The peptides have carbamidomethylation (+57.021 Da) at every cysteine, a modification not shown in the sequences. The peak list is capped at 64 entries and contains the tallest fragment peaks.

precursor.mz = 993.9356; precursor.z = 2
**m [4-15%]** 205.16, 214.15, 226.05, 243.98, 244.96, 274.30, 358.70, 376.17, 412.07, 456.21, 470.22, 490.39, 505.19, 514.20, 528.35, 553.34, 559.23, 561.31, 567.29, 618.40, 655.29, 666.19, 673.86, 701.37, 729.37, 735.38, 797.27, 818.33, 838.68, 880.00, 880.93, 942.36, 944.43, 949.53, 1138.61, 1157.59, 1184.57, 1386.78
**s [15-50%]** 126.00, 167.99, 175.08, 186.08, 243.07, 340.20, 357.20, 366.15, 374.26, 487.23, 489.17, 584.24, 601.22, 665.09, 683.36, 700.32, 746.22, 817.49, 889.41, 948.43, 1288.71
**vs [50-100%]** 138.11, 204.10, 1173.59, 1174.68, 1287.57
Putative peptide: DENQNVNPQMAQEDAQR - 99%
Mods: none | Chemical formula: C77H123N27O33S | Theoretical neutral mass: 1985.8497 Da | Precursor error: +3.5 ppm | Intensity explained: 51% | Bond coverage: 12 of 16 | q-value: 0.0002 | From protein: Annexin (ANXA7, A0A8D1H0T0)
Ion assignments: 175.08 [y1+] | 244.96 [b2+] | 357.20 [y3-NH3+] | 374.26 [y3+] | 470.22 [b4-NH3+] | 487.23 [b4+] | 489.17 [y4+] | 584.24 [b5-NH3+] | 601.22 [b5+] | 618.40 [y5+] | 683.36 [b6-NH3+] | 700.32 [b6+] | 701.37 [b6+ iso1] | 729.37 [y6-NH3+] | 746.22 [y6+] | 797.27 [b7-NH3+] | 817.49 [y7+] | 818.33 [y7+ iso1] | 948.43 [y8+] | 949.53 [y8+ iso1] | 1173.59 [y10+] | 1174.68 [y10+ iso1] | 1287.57 [y11+] | 1288.71 [y11+ iso1] | 1386.78 [y12+]

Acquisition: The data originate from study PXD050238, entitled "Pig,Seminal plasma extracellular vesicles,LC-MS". The specimen is from Sus scrofa domesticus. Peptides were generated by digestion with trypsin. Instrument = Orbitrap Fusion; fragmentation = HCD. Fragments were measured at unit resolution, so match them within 0.5 m/z.